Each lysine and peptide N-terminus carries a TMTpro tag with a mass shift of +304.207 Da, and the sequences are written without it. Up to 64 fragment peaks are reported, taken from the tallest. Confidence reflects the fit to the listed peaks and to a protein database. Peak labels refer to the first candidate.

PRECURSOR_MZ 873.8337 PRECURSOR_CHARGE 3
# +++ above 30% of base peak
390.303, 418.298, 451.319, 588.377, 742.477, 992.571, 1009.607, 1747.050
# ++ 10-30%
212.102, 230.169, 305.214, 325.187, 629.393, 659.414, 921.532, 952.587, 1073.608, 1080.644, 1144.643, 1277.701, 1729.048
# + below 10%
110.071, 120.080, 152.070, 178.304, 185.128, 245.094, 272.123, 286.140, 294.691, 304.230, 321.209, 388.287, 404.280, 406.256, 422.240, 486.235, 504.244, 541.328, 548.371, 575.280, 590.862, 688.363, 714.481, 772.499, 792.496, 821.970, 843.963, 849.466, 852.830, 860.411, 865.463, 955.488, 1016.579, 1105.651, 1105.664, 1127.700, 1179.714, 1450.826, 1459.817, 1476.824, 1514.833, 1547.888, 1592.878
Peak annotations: no assignments
Proposed sequence: unassigned

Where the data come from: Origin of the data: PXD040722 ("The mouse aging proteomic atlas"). Material from Mus musculus was analysed. Recorded for this sample: strain: C57BL/6J; genotype: wild type; mixed in run: ages 6, 15, 24 and 30 months. The digestion used trypsin. Mass spectrometer: Orbitrap Fusion Lumos.